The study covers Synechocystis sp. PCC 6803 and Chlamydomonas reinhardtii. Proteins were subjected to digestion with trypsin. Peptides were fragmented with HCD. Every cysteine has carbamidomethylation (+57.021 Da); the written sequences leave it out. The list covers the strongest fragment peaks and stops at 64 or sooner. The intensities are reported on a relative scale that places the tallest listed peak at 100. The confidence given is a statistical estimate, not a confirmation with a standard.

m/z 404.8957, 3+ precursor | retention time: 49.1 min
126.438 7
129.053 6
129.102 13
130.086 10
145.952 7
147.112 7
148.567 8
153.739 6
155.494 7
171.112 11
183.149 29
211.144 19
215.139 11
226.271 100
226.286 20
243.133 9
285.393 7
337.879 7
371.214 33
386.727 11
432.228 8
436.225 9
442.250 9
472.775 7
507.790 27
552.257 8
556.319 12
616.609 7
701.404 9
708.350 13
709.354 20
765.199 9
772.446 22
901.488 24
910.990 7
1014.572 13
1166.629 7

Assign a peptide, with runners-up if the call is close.
1) TPLEALRPGMK | 99%

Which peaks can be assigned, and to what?
147.11 = y1, 432.23 = y4, 701.40 = y6, 772.45 = y7, 386.73 = y7++, 901.49 = y8, 1014.57 = y9, 507.79 = y9++, 556.32 = y10++, 371.21 = y10+++, 129.10 = y1-H2O, 130.09 = y1-NH3, 171.11 = a2